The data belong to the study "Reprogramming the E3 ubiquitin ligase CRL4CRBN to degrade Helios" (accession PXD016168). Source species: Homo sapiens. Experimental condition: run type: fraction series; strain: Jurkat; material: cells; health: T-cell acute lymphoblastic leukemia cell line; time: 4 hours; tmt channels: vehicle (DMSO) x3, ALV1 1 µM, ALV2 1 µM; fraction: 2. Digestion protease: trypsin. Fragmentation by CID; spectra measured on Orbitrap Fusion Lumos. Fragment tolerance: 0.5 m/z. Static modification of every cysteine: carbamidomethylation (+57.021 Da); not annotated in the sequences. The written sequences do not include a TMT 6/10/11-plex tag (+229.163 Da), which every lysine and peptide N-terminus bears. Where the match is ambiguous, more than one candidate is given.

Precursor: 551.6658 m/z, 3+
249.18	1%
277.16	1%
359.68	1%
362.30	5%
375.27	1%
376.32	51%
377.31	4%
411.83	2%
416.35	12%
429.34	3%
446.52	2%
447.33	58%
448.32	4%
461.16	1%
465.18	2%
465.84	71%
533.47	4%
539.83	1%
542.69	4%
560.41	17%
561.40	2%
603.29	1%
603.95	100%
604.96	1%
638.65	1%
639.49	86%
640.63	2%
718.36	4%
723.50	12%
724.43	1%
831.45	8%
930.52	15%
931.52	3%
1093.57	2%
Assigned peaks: 603.95 b(9)^2+, 639.49 b(10)^2+, 465.84 b(7)^2+, 447.33 y(2), 376.32 y(1), 560.41 y(3), 930.52 b(7), 416.35 b(6)^2+, 723.50 y(4), 831.45 b(6), 448.32 y(2) 13C, 377.31 y(1) 13C, 718.36 b(5), 931.52 b(7) 13C, 429.34 y(2)-18, 1093.57 b(8), 561.40 y(3) 13C, 724.43 y(4) 13C
First choice: CATGVLVYLAK
Conf.: near certain, 99%
Alternatives: none
Modifications: only the fixed ones | Calculated mass: 1651.9737 Da | Share of listed intensity explained: 93% | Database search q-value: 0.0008 | Protein: Cell division cycle-associated protein 7 (CDCA7, Q9BWT1) | Organism: Homo sapiens | Measured neutral mass: 1651.976 Da